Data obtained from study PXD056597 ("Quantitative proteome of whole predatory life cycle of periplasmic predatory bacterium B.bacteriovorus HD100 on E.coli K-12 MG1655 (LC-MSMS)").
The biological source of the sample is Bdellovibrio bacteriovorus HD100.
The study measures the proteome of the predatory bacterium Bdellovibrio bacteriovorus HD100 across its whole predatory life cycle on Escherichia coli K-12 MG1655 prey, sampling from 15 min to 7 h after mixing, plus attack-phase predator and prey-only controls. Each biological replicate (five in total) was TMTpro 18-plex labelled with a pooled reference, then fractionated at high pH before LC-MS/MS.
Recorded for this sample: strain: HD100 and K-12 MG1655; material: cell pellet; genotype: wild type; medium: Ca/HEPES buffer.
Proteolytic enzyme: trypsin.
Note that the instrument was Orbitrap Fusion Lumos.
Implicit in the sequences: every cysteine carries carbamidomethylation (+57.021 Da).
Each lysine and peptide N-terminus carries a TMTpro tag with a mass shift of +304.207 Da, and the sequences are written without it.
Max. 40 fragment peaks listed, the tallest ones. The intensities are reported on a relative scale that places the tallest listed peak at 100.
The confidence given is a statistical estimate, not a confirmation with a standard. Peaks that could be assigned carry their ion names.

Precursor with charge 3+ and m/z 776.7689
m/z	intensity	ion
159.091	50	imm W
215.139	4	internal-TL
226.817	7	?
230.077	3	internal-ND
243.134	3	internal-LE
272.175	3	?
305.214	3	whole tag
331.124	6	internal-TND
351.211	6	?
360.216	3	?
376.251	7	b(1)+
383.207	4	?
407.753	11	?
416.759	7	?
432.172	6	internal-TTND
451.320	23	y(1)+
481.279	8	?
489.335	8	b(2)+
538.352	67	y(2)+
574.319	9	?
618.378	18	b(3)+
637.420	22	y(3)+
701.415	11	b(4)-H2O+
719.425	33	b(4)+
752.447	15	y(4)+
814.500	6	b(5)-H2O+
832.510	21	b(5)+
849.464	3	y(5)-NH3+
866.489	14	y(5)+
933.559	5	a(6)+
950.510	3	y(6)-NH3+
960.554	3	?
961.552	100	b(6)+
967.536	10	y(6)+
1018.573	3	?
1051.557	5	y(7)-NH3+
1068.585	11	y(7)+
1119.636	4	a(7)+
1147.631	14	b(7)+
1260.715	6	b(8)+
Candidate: ALETLEWLTTNDVSK
Assignment confidence: 99%
Also possible: n/a
Calculated mass: 2327.2870 Da | Share of listed intensity explained: 88% | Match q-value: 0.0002 | From protein: Aminomethyltransferase (gcvT, Q6MQ03) | Position in protein: 61-75 | Observed mass: 2327.285 Da